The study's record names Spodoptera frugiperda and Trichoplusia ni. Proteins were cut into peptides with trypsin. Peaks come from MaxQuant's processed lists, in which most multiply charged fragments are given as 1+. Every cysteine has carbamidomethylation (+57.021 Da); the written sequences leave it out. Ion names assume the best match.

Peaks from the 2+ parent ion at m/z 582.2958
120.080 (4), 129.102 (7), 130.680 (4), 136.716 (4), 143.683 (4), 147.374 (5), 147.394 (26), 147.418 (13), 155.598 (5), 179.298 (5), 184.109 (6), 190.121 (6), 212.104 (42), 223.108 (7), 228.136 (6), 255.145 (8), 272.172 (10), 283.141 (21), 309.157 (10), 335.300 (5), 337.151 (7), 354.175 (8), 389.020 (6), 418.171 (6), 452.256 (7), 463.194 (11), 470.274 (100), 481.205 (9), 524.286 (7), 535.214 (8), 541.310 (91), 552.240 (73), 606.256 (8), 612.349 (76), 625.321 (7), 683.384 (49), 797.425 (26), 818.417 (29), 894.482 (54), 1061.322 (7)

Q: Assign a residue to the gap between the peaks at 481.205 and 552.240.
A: The residue matching the gap of 71.035 is alanine (A), residue mass 71.037.

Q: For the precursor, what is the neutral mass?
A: Computed: 1162.577 Da. Method: (m/z − 1.00728) × 2.

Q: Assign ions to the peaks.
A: 184.109 (internal-PN-CO), 212.104 (internal-PN), 255.145 (y2-NH3), 272.172 (y2), 283.141 (internal-PNA), 354.175 (internal-PNAA), 463.194 (b5-H2O), 470.274 (y4), 481.205 (b5), 524.286 (y5-NH3), 535.214 (b6-NH3), 541.310 (y5), 552.240 (b6), 606.256 (b7-NH3), 612.349 (y6), 683.384 (y7), 797.425 (y8), 894.482 (y9)

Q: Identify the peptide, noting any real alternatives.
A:
1. [Gln->pyro-Glu]-QGTPNAAAPTPR: confident